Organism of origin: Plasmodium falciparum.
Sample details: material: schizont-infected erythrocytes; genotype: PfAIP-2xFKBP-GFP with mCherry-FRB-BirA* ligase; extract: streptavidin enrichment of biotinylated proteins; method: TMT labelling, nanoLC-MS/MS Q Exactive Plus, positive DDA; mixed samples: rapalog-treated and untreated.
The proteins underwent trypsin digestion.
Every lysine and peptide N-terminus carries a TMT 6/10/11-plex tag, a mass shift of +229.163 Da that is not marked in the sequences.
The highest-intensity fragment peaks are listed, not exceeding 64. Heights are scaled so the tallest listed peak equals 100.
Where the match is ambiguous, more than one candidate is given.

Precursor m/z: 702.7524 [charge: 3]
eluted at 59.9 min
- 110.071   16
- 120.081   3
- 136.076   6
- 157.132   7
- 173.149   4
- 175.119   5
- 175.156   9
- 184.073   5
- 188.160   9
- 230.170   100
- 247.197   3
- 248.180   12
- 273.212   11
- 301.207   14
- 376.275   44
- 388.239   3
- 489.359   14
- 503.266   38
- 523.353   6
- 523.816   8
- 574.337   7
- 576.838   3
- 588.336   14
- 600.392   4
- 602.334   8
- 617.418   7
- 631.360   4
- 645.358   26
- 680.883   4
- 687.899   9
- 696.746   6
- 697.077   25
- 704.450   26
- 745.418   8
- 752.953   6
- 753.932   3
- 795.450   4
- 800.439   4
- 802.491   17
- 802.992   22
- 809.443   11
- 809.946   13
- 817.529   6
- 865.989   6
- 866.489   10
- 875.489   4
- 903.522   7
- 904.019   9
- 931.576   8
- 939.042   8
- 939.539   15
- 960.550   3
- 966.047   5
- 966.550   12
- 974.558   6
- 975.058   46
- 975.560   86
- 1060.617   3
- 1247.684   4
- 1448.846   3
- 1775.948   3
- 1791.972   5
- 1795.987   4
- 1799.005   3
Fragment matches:
376.275 → y1 +K
489.359 → y2 +L
617.418 → y3 +Q
704.450 → y4 +S
817.529 → y5 +I
931.576 → y6 +N
1060.617 → y7 +E
752.953 → y9^2 +SK
802.491 → y10^2 +V
903.522 → y12^2 +SD
301.207 → b1 +A
388.239 → b2 +S
503.266 → b3 +D
602.334 → b4 +V
523.816 → b6^2 +SK
588.336 → b7^2 +E
645.358 → b8^2 +N
745.418 → b10^2 +IS
809.443 → b11^2 +Q
865.989 → b12^2 +L
600.392 → y3-NH3
800.439 → b11-H2O^2
273.212 → a1
574.337 → a4
696.746 → precursor-H2O^3
697.077 → precursor-NH3^3
230.170 → whole tag
802.992 → y10^2 isotope
809.946 → b11^2 isotope
866.489 → b12^2 isotope
904.019 → y12^2 isotope
Likeliest peptide: ASDVSKENISQLK (99%)
PTMs: only the fixed ones; Theoretical neutral mass: 2105.2301 Da; Error: +2.5 ppm; Bonds covered: 11 of 12; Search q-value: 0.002; From protein: Major facilitator superfamily-related transporter, putative (PF3D7_0914700, Q8I305); Position in protein: 2-14; Protein's organism: Plasmodium falciparum